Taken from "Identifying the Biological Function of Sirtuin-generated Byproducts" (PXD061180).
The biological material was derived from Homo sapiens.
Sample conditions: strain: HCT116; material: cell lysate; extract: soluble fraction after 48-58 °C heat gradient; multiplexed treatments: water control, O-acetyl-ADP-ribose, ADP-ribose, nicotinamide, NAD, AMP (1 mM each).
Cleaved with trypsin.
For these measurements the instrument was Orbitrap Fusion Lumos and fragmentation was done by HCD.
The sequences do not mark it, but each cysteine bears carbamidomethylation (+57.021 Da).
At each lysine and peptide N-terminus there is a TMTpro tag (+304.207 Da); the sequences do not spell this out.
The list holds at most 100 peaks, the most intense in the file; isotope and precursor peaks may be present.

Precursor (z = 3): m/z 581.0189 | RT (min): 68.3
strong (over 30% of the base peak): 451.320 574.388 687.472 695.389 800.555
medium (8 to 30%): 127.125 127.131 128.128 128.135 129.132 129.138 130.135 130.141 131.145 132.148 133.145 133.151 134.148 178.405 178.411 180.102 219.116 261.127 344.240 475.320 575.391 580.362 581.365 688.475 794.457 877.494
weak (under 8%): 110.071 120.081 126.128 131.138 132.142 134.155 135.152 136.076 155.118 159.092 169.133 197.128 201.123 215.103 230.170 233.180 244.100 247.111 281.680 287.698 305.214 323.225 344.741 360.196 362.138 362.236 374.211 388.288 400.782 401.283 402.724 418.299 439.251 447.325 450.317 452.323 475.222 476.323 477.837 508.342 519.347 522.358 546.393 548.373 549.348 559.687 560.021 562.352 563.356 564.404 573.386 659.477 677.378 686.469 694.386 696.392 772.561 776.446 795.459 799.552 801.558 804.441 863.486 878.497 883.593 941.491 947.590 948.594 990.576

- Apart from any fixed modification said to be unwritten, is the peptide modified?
  Yes, the peptide carries oxidation on M6.

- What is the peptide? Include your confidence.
  GIVILM[Oxidation]VDEK (firm, 99%)

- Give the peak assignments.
  b4+ 687.472, b3+ 574.388, y3+ 695.389, y1+ 451.320, b5+ 800.555, y4+ 794.457, b2+ 475.320, b4+ M+1 688.475, b3+ M+1 575.391, reporter 128.135, reporter 133.145, reporter 132.148, reporter 129.132, reporter 128.128, reporter 127.131, reporter 130.141, reporter 134.148, reporter 129.138, y5-CH4SO+ 877.494, reporter 130.135, int M[Oxidation]V-CO 219.116, int LM[Oxidation] 261.127, reporter 133.151, reporter 131.145, reporter 127.125, reporter 132.142, reporter 131.138, y3+ M+1 696.392, reporter 126.128, y2-H2O+ 562.352, reporter 134.155, reporter 135.152, b5+ M+1 801.558, precursor-CH4SO+++ 559.687, y5+ 941.491, tag ion 305.214, b6+ 947.590, a2+ 447.325, b1+ 362.236, y4+ M+1 795.459, a4+ 659.477, a3+ 546.393, y1+ M+1 452.323, int M[Oxidation]VD 362.138, y3-H2O+ 677.378, int M[Oxidation]V 247.111, b2+ M+1 476.323, int ILM[Oxidation] 374.211, y6-CH4SO+ 990.576, y2-H2O++ 281.680, y4-H2O+ 776.446, precursor-CH4SO+++ M+1 560.021, b6-CH4SO+ 883.593, int LM[Oxidation]VD 475.222, a5+ 772.561, y2-H2O+ M+1 563.356, y5-CH4SO+ M+1 878.497, int LM[Oxidation]V 360.196, int VD 215.103, b6+ M+1 948.594

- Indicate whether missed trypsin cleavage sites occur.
  No.

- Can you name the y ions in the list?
  y1, y3, y4 and y5.

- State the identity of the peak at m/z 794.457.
  m/z: 794.457 | Ion: y4+ | Description: the last 4 residues (VDEK), charge 1+

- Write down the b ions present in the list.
  b1, b2, b3, b4, b5 and b6.